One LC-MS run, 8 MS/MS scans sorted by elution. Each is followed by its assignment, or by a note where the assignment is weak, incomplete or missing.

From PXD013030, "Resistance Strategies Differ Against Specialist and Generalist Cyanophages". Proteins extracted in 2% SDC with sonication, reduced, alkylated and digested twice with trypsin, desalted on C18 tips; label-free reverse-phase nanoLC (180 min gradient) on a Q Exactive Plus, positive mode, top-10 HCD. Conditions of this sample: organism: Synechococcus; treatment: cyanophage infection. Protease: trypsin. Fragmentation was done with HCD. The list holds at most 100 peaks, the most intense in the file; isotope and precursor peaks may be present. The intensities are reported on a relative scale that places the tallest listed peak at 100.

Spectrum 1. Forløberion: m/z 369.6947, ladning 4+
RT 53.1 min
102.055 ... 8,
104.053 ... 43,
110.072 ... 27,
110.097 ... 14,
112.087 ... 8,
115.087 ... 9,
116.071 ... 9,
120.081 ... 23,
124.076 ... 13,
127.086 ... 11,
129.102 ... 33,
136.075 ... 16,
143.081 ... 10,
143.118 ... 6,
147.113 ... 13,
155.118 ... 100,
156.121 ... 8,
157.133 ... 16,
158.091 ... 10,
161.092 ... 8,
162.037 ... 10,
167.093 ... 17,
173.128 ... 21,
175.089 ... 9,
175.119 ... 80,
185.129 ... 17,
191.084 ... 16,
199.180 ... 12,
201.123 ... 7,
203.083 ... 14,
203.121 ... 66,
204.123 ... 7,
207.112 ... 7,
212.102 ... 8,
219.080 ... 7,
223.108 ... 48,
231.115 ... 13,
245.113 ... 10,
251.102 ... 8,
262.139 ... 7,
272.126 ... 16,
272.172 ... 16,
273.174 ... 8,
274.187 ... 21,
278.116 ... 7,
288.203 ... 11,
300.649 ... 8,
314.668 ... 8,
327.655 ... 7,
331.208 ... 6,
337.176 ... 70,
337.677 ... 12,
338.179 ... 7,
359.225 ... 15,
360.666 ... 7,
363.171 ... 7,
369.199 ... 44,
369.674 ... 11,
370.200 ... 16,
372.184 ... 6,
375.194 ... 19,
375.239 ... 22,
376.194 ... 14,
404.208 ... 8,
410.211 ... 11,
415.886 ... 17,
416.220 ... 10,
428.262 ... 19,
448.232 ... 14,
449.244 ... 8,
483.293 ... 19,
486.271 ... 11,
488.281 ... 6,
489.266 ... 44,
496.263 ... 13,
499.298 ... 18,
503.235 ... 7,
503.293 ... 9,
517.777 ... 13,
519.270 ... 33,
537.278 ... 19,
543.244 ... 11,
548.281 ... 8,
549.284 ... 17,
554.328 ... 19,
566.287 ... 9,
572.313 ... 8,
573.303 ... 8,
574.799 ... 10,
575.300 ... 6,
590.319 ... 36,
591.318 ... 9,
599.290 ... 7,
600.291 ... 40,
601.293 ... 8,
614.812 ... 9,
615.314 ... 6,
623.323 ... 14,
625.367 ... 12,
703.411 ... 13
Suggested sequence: VMPNHH(cam)LSQTVR, uncertain, 55% or VMPNH(cam)HLSQTVR, outside chance, 20% or something else, outside chance, 25%
Positional isomers that this scan does not fully resolve.
Peaks accounted for (first sequence):
104.053: immonium M
110.072: immonium H
112.087: immonium R-NH3
158.091: y1-NH3
175.119: y1
203.121: a2
204.123: a2 isotope
231.115: b2
274.187: y2
375.239: y3
415.886: y10^3+
416.220: y10^3+ isotope
449.244: y7^2+
486.271: y4-NH3
503.293: y4
517.777: y8^2+
543.244: int. PNHH(cam)
566.287: y9-NH3^2+
572.313: y5-H2O
573.303: y5-NH3
574.799: y9^2+
575.300: y9^2+ isotope
590.319: y5
591.318: y5 isotope
614.812: y10-NH3^2+
615.314: y10-NH3^2+ isotope
623.323: y10^2+
703.411: y6

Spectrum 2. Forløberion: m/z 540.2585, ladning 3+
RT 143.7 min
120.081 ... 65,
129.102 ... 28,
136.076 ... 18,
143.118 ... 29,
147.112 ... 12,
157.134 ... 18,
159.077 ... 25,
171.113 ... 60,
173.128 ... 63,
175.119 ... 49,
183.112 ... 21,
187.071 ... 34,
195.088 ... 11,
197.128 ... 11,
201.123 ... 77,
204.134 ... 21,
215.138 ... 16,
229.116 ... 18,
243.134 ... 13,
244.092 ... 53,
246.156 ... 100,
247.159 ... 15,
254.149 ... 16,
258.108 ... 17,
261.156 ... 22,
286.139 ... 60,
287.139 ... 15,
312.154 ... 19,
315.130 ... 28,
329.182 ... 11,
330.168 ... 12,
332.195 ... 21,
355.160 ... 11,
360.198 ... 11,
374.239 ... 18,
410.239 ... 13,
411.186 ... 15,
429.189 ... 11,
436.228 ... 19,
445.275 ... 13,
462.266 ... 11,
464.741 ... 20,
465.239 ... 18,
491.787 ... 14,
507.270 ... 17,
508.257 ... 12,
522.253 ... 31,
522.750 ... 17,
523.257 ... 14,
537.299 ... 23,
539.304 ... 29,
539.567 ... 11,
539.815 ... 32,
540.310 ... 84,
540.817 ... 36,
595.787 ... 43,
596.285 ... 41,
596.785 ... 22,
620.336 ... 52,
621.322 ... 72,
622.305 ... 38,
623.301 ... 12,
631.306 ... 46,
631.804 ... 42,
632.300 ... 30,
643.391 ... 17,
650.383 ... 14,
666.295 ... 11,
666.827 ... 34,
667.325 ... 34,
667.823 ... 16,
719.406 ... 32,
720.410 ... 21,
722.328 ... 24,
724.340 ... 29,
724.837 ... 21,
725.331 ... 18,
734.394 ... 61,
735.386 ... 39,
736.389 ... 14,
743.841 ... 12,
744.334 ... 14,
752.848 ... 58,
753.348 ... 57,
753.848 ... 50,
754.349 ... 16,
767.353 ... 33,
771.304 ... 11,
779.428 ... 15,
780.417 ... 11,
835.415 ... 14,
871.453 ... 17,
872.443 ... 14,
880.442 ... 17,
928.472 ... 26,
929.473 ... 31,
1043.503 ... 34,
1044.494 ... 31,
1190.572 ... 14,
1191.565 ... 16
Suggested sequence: LGDAAFDGHLNFNAR via the M+1 peak, probable, 90%
Peaks accounted for:
120.081: immonium F
143.118: a2
159.077: int. DA-CO
171.113: b2
175.119: y1
187.071: int. DA
195.088: int. GH
244.092: int. GDA
246.156: y2
247.159: y2 isotope
258.108: int. DAA
286.139: b3
315.130: int. GDAA
360.198: y3
436.228: y7^2+
464.741: y8^2+
465.239: y8^2+ isotope
507.270: y4
522.253: y9^2+
522.750: y9^2+ isotope
523.257: y9^2+ 2nd isotope
595.787: y10^2+
596.285: y10^2+ isotope
596.785: y10^2+ 2nd isotope
622.305: y11-H2O^2+
631.306: y11^2+
631.804: y11^2+ isotope
632.300: y11^2+ 2nd isotope
666.827: y12^2+
667.325: y12^2+ isotope
667.823: y12^2+ 2nd isotope
722.328: b14^2+
724.340: y13^2+
724.837: y13^2+ isotope
734.394: y6
743.841: y14-H2O^2+
744.334: y14-NH3^2+
752.848: y14^2+
753.348: y14^2+ isotope
753.848: y14^2+ 2nd isotope
754.349: y14^2+ 3rd isotope
871.453: y7
928.472: y8
929.473: y8 isotope
1043.503: y9
1190.572: y10
1191.565: y10 isotope

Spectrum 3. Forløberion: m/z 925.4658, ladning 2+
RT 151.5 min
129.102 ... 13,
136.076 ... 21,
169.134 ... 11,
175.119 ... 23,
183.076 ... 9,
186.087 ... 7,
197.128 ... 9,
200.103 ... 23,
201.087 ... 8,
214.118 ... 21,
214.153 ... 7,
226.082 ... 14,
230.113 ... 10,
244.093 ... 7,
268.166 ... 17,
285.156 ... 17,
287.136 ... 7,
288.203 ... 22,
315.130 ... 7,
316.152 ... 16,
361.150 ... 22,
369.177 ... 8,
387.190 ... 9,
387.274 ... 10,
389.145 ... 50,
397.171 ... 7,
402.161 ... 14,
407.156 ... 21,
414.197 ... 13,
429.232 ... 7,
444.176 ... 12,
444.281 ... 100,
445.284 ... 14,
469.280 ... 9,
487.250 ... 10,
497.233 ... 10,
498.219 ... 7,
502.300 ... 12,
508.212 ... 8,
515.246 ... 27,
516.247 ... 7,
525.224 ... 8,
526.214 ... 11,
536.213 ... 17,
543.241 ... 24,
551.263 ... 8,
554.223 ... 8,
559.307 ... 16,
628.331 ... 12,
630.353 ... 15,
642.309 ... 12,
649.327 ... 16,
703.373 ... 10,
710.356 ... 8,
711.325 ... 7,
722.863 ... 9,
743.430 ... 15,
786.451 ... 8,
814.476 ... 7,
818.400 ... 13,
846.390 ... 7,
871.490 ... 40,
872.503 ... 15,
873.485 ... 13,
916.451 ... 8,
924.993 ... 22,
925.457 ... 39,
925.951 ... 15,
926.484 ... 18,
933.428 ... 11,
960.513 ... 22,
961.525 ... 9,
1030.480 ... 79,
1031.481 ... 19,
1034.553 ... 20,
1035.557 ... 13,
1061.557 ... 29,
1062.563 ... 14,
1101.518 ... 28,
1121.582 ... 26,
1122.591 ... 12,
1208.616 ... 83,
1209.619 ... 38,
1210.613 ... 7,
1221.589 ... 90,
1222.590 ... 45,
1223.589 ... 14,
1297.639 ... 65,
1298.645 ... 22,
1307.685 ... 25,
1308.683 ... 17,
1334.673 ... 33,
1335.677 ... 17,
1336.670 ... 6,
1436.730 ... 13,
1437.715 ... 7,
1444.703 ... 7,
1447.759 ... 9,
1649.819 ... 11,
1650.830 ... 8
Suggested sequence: VNAEQ(deam)VSSYGALADPSLK, secure, 99%
Peaks accounted for:
129.102: y1-H2O
136.076: immonium Y
214.118: b2
285.156: b3
315.130: int. NAE
316.152: int. Q(deam)VS
397.171: b4-NH3
414.197: b4
444.176: int. NAEQ(deam)
444.281: y4
445.284: y4 isotope
515.246: a5
516.247: a5 isotope
526.214: b5-NH3
543.241: b5
559.307: y5
630.353: y6
642.309: b6
710.356: y14-NH3^2+
711.325: b7-H2O
743.430: y7
871.490: y9
916.451: p-H2O^2+
925.457: p^2+
925.951: p^2+ isotope
1034.553: y10
1035.557: y10 isotope
1121.582: y11
1122.591: y11 isotope
1208.616: y12
1209.619: y12 isotope
1210.613: y12 2nd isotope
1307.685: y13
1308.683: y13 isotope
1436.730: y14

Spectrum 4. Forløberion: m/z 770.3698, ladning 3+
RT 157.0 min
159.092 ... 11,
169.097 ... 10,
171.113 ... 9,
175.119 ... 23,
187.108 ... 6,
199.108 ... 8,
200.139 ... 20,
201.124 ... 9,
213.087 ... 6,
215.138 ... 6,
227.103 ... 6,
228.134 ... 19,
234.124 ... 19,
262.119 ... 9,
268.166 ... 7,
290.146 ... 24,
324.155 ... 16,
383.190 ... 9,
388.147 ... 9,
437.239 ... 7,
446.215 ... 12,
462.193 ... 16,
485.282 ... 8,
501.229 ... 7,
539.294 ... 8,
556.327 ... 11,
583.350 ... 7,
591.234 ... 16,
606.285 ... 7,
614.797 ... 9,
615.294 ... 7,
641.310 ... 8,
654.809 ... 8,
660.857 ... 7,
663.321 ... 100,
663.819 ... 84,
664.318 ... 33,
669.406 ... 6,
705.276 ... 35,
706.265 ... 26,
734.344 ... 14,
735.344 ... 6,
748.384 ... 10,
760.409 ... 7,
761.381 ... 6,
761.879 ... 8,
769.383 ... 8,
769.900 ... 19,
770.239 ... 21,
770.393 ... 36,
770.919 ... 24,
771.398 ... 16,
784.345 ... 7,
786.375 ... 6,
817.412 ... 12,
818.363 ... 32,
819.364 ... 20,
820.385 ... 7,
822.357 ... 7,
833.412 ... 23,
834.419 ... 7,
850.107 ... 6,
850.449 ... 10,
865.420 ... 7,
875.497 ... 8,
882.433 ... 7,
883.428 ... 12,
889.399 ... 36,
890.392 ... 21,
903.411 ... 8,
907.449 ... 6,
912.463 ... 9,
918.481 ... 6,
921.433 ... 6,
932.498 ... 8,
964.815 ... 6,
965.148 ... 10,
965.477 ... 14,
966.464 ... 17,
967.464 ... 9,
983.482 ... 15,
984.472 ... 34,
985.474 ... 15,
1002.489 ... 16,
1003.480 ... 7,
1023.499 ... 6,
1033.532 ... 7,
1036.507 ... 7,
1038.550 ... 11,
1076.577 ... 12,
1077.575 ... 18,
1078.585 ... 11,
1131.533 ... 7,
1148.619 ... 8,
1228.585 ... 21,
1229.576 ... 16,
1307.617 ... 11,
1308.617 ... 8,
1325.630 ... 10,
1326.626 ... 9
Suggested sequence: YKEN(deam)FTVTPPEIALNEGDDR, probable, 90%
Peaks accounted for:
171.113: int. TP-CO
175.119: y1
199.108: int. TP
200.139: int. LN-CO
201.124: int. TV
227.103: int. PE
228.134: int. LN
290.146: y2
324.155: int. PPE
388.147: y3-NH3
437.239: int. PPEI
462.193: y4
591.234: y5
606.285: y11-NH3^2+
614.797: y11^2+
615.294: y11^2+ isotope
654.809: y12-NH3^2+
663.321: y12^2+
663.819: y12^2+ isotope
664.318: y12^2+ 2nd isotope
705.276: y6
784.345: b6
818.363: y7
819.364: y7 isotope
865.420: b7-H2O
883.428: b7
889.399: y8
966.464: b8-H2O
967.464: b8-H2O isotope
984.472: b8
985.474: b8 isotope
1002.489: y9
1131.533: y10
1228.585: y11
1307.617: b11
1308.617: b11 isotope
1325.630: y12
1326.626: y12 isotope

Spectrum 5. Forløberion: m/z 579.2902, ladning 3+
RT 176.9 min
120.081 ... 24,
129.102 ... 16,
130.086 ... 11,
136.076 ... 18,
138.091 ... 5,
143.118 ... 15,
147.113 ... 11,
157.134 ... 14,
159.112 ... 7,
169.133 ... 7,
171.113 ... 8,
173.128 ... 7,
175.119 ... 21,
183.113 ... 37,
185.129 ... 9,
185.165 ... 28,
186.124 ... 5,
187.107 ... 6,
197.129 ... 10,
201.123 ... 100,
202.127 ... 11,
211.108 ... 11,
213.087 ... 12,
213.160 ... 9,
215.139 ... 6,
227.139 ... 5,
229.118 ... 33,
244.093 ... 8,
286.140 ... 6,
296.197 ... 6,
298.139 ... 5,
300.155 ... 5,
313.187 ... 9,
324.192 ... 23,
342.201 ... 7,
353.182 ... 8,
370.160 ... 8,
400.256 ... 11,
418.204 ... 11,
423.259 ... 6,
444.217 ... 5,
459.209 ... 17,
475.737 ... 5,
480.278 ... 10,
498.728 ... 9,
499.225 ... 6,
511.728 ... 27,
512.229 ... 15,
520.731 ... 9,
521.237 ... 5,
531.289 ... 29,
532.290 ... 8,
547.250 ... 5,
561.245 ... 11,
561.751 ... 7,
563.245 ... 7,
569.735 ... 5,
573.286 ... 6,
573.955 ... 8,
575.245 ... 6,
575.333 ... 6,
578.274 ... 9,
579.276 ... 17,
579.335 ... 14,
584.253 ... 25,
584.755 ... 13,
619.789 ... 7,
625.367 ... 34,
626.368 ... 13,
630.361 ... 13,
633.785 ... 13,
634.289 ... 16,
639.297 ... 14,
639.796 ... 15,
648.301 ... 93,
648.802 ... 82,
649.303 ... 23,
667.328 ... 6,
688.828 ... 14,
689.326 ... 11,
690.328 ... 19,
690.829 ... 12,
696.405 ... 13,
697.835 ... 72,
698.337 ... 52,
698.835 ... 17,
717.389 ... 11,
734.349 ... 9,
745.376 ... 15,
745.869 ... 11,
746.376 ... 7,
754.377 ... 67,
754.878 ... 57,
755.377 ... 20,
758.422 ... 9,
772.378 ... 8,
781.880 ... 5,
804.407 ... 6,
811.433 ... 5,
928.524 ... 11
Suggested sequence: EVLVGIEFDAPQGPVK and a calcium ion in place of two protons (+37.947 Da), position not fixed by the fragments, probable, 90%
Peaks accounted for:
120.081: immonium F
129.102: y1-H2O
130.086: y1-NH3
143.118: int. GI-CO
147.113: y1
169.133: int. PV-CO
171.113: int. GI
185.165: int. VL-CO
197.129: int. PV
201.123: a2
202.127: a2 isotope
211.108: b2-H2O
213.160: int. VL
229.118: b2
313.187: y6^2+
324.192: b3-H2O
342.201: b3
400.256: y4
423.259: b4-H2O
480.278: b5-H2O
563.245: y10^2+
573.286: p-H2O^3+
619.789: y11^2+
625.367: y6
626.368: y6 isotope
639.297: y12-H2O^2+
639.796: y12-H2O^2+ isotope
648.301: y12^2+
648.802: y12^2+ isotope
649.303: y12^2+ 2nd isotope
688.828: y13-H2O^2+
689.326: y13-H2O^2+ isotope
696.405: y7
697.835: y13^2+
698.337: y13^2+ isotope
698.835: y13^2+ 2nd isotope
745.376: y14-H2O^2+
754.377: y14^2+
754.878: y14^2+ isotope
755.377: y14^2+ 2nd isotope
811.433: y8

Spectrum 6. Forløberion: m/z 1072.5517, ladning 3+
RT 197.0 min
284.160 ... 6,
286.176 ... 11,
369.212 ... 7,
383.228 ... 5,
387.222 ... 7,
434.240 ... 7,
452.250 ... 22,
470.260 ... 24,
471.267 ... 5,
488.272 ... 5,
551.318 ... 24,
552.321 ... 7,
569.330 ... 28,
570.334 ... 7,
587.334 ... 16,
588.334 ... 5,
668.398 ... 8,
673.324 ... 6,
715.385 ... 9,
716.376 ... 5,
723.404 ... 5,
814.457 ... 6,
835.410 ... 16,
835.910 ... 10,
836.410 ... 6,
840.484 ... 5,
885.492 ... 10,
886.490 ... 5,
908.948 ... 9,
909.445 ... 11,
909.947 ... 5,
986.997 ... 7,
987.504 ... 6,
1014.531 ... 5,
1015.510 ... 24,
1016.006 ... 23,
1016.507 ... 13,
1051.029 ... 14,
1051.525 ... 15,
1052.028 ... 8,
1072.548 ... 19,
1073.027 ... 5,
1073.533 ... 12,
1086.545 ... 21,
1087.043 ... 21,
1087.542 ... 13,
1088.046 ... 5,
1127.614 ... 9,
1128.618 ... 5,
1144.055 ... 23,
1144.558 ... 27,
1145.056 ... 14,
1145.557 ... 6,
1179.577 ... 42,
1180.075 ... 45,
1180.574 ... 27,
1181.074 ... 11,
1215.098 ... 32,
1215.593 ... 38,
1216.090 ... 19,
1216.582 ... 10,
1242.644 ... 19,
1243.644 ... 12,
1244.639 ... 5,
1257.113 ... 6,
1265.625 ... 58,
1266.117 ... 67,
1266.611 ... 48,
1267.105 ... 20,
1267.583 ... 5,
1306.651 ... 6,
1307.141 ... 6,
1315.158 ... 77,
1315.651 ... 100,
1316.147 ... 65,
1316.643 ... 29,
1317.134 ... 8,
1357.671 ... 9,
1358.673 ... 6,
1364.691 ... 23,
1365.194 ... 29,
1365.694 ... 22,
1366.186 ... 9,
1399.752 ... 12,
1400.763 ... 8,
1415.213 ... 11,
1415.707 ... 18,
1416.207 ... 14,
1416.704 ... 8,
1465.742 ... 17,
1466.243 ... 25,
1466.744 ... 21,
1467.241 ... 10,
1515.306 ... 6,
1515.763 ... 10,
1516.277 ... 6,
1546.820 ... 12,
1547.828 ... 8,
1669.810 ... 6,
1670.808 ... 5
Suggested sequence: SVVTTVVTAADAAGRFPSQN(deam)DLEAVQGNIQR, secure, 98%
Peaks accounted for:
286.176: b3
369.212: b4-H2O
387.222: b4
470.260: b5-H2O
471.267: b5-H2O isotope
488.272: b5
569.330: b6-H2O
570.334: b6-H2O isotope
587.334: b6
588.334: b6 isotope
668.398: b7-H2O
715.385: y6
814.457: y7
835.410: y15^2+
835.910: y15^2+ isotope
836.410: y15^2+ 2nd isotope
840.484: b9-H2O
885.492: y8
886.490: y8 isotope
908.948: y16^2+
909.445: y16^2+ isotope
909.947: y16^2+ 2nd isotope
986.997: y17^2+
987.504: y17^2+ isotope
1014.531: y9
1015.510: y18^2+
1016.006: y18^2+ isotope
1016.507: y18^2+ 2nd isotope
1051.029: y19^2+
1051.525: y19^2+ isotope
1052.028: y19^2+ 2nd isotope
1072.548: p^3+
1086.545: y20^2+
1087.043: y20^2+ isotope
1087.542: y20^2+ 2nd isotope
1088.046: y20^2+ 3rd isotope
1127.614: y10
1128.618: y10 isotope
1144.055: y21^2+
1144.558: y21^2+ isotope
1145.056: y21^2+ 2nd isotope
1145.557: y21^2+ 3rd isotope
1179.577: y22^2+
1180.075: y22^2+ isotope
1180.574: y22^2+ 2nd isotope
1181.074: y22^2+ 3rd isotope
1215.098: y23^2+
1215.593: y23^2+ isotope
1216.090: y23^2+ 2nd isotope
1216.582: y23^2+ 3rd isotope
1242.644: y11
1243.644: y11 isotope
1244.639: y11 2nd isotope
1257.113: y24-NH3^2+
1265.625: y24^2+
1266.117: y24^2+ isotope
1266.611: y24^2+ 2nd isotope
1267.105: y24^2+ 3rd isotope
1306.651: b26-NH3^2+
1315.158: b26^2+
1315.651: b26^2+ isotope
1316.147: b26^2+ 2nd isotope
1316.643: b26^2+ 3rd isotope
1357.671: y12
1358.673: y12 isotope
1364.691: y26^2+
1365.194: y26^2+ isotope
1365.694: y26^2+ 2nd isotope
1366.186: y26^2+ 3rd isotope
1399.752: b15
1400.763: b15 isotope
1415.213: y27^2+
1415.707: y27^2+ isotope
1416.207: y27^2+ 2nd isotope
1416.704: y27^2+ 3rd isotope
1465.742: y28^2+
1466.243: y28^2+ isotope
1466.744: y28^2+ 2nd isotope
1467.241: y28^2+ 3rd isotope
1546.820: b16
1547.828: b16 isotope
1669.810: y15
1670.808: y15 isotope

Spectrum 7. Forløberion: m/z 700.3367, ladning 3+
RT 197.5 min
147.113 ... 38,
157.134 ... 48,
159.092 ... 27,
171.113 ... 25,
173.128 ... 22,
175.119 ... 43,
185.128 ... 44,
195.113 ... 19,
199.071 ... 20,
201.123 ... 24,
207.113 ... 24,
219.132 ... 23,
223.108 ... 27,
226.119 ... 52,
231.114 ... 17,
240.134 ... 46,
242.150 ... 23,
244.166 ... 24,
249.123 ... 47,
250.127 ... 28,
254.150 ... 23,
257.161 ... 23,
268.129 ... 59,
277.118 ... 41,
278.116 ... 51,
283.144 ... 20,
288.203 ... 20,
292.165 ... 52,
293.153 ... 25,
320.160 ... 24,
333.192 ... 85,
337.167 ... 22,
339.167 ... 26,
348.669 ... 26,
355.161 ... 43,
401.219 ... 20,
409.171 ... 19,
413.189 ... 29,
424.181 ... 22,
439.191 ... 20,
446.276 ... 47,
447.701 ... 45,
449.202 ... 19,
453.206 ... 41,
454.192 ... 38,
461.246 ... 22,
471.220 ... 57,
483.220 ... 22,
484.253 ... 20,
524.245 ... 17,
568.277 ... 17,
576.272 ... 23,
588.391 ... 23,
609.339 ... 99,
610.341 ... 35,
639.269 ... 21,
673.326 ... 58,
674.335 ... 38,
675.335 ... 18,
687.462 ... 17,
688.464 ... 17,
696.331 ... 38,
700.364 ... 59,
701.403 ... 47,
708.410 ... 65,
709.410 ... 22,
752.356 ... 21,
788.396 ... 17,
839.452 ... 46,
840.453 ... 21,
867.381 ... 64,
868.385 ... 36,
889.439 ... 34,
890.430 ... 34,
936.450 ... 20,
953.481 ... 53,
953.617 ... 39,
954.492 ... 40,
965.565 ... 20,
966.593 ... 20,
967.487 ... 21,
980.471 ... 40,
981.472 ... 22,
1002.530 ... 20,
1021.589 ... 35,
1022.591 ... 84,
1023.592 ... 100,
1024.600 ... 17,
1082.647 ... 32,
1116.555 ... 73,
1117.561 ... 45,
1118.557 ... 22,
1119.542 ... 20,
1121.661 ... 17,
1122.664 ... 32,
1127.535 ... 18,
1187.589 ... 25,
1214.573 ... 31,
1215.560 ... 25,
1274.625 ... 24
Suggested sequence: (cam)-QVADPQESAYNMVYLWK, favoured, 70% or something else, outside chance, 30%
Peaks accounted for:
147.113: y1
159.092: immonium W
257.161: a2
268.129: b2-NH3
333.192: y2
339.167: b3-NH3
355.161: int. PQE
446.276: y3
453.206: b4-H2O
454.192: b4-NH3
471.220: b4
568.277: b5
609.339: y4
610.341: y4 isotope
696.331: b6
708.410: y5
709.410: y5 isotope
839.452: y6
840.453: y6 isotope
1116.555: y8
1117.561: y8 isotope
1118.557: y8 2nd isotope
1187.589: y9
1274.625: y10

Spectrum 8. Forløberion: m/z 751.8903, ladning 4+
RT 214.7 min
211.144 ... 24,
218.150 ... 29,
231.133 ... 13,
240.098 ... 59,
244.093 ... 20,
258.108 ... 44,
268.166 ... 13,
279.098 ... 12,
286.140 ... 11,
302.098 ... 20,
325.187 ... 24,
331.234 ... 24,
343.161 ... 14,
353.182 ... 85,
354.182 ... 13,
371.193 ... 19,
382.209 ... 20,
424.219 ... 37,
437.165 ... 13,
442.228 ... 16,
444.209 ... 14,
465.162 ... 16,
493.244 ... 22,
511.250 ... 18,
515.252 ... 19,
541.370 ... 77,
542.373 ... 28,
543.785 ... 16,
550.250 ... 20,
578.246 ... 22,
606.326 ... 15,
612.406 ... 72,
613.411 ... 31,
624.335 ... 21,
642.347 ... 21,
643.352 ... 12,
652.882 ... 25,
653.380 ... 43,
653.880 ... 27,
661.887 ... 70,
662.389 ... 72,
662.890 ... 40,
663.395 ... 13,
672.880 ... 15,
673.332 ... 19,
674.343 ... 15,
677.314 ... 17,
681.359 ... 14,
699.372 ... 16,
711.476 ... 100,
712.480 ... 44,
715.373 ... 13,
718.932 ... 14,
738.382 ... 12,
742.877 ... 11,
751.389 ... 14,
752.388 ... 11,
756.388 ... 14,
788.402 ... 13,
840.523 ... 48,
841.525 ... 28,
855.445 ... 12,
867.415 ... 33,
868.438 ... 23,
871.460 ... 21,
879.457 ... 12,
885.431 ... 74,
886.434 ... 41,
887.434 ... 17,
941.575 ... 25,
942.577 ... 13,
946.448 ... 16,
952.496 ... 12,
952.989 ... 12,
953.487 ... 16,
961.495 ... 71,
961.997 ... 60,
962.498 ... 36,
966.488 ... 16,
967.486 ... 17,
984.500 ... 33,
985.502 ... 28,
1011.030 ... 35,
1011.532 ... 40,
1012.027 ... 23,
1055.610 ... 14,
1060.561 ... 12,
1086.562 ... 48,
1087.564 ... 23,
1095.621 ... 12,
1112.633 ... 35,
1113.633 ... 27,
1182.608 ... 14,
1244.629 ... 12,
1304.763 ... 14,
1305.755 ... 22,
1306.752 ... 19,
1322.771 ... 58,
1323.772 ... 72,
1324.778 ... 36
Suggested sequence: EQLASLGGEVVGEDYLPLGNTEVAPIIAK with a sodium ion in place of a proton (+21.982 Da) (unlocalised), probable, 90%
Peaks accounted for:
211.144: int. LP
218.150: y2
240.098: b2-H2O
244.093: int. GGE
258.108: b2
268.166: int. PLG
279.098: int. DY
286.140: int. GEV
331.234: y3
343.161: int. GGEV
353.182: b3-H2O
354.182: b3-H2O isotope
371.193: b3
382.209: int. PLGN
424.219: b4-H2O
442.228: b4
444.209: int. NTEV
511.250: b5-H2O
541.370: y5
542.373: y5 isotope
612.406: y6
613.411: y6 isotope
624.335: b6-H2O
642.347: b6
643.352: b6 isotope
652.882: y13-H2O^2+
653.380: y13-NH3^2+
653.880: y13-NH3^2+ isotope
661.887: y13^2+
662.389: y13^2+ isotope
662.890: y13^2+ 2nd isotope
663.395: y13^2+ 3rd isotope
681.359: b7-H2O
699.372: b7
711.476: y7
712.480: y7 isotope
738.382: b8-H2O
756.388: b8
840.523: y8
841.525: y8 isotope
867.415: b9-H2O
885.431: b9
886.434: b9 isotope
887.434: b9 2nd isotope
941.575: y9
942.577: y9 isotope
952.496: y18-H2O^2+
952.989: y18-H2O^2+ isotope
953.487: y18-H2O^2+ 2nd isotope
961.495: y18^2+
961.997: y18^2+ isotope
962.498: y18^2+ 2nd isotope
966.488: b10-H2O
967.486: b10-H2O isotope
984.500: b10
985.502: b10 isotope
1011.030: y19^2+
1011.532: y19^2+ isotope
1012.027: y19^2+ 2nd isotope
1055.610: y10
1060.561: y20^2+
1112.633: y11
1113.633: y11 isotope
1304.763: y13-H2O
1322.771: y13
1323.772: y13 isotope
1324.778: y13 2nd isotope